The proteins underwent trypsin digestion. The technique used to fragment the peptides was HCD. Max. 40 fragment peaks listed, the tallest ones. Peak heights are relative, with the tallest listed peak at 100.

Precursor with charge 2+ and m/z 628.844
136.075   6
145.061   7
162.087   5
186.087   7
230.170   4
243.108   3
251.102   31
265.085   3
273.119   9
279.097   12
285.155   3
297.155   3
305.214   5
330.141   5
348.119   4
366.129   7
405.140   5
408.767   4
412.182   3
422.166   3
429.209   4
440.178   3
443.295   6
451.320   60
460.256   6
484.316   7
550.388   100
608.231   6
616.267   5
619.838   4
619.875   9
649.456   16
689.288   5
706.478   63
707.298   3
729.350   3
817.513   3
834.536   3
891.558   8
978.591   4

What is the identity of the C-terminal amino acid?
K (lysine).

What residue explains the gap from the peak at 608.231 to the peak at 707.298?
The two peaks differ by 99.067; this matches valine (V), residue mass 99.068.

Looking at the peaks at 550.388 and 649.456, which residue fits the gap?
For a gap of 99.068, the match is valine (V), with residue mass 99.068.

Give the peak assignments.
451.320 y1 +K[+304.2071]
550.388 y2 +V
649.456 y3 +V
706.478 y4 +G
834.536 y5 +Q
891.558 y6 +G
978.591 y7 +S
279.097 b2 +DY
366.129 b3 +S
608.231 b6 +GQG
707.298 b7 +V
817.513 y5-NH3
348.119 b3-H2O
405.140 b4-H2O
689.288 b7-H2O
251.102 a2
619.838 parent-H2O++
145.061 SG internal
186.087 GQ internal
243.108 GQG internal
273.119 SGQ internal
285.155 QGV internal
330.141 SGQG internal
136.075 immonium Y
305.214 tag ion

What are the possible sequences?
#1 DYSGQGVVK[+304.2071]	99%

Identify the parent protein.
WD repeat-containing protein 1 (Wdr1, O88342), residues 397 to 405.

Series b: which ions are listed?
b2, b3, b6 and b7.

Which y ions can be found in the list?
y1, y2, y3, y4, y5, y6 and y7.

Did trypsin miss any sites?
No missed cleavages.